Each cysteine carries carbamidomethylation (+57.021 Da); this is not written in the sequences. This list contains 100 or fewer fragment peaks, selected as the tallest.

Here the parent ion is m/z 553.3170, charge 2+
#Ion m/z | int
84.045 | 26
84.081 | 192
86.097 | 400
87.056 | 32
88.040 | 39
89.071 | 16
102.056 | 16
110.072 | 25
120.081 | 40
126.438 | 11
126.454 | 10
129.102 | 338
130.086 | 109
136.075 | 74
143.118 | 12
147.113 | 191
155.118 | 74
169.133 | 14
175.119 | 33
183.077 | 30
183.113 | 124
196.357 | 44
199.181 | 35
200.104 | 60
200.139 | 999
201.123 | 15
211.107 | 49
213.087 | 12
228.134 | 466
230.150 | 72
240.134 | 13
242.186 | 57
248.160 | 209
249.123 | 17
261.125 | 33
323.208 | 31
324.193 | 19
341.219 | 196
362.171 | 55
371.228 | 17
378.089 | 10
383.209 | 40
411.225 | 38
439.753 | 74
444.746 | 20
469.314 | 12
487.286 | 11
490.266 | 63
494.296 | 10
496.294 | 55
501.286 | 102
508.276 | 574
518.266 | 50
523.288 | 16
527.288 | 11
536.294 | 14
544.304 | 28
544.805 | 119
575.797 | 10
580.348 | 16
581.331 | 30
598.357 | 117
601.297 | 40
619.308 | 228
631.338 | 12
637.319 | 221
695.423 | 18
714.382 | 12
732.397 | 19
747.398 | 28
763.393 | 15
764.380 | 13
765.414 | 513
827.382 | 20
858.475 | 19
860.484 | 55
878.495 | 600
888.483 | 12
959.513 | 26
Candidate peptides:
  NLLKEPYTK, 0.99
Elemental formula: C51H84N12O15
Bonds covered: 8 of 8
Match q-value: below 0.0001
Organism: Sordaria macrospora
Stretches of unproven order: none
Fragment assignments:
84.05 → imm E-H2O
84.08 → imm K-NH3
86.10 → imm L/I
87.06 → a1
102.06 → imm E
129.10 → y1-H2O
130.09 → y1-NH3
136.08 → imm Y
147.11 → y1
200.14 → a2
211.11 → b2-NH3
228.13 → b2
230.15 → y2-H2O
242.19 → int(LK)
248.16 → y2
261.13 → int(PY)
323.21 → b3-H2O
324.19 → b3-NH3
341.22 → b3
362.17 → int(PYT)
371.23 → int(LKE)
383.21 → y6++
411.23 → y3
439.75 → y7++
469.31 → b4
487.29 → y8-H2O++
490.27 → y4-H2O
496.29 → y8++
508.28 → y4
544.81 → p-NH3++
580.35 → b5-H2O
581.33 → b5-NH3
598.36 → b5
619.31 → y5-H2O
637.32 → y5
747.40 → y6-H2O
765.41 → y6
858.48 → b7
860.48 → y7-H2O
878.50 → y7
959.51 → b8

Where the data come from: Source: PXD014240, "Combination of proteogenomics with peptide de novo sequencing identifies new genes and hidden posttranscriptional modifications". Origin (species): Sordaria macrospora. Recorded for this sample: strain: R19027 (wild type); genotype: wild type; genome: PRJNA391581; material: mycelium; time: 7 days; medium: BMM liquid medium; method: trypsin digestion, pH 8. Peptides were generated by digestion with trypsin.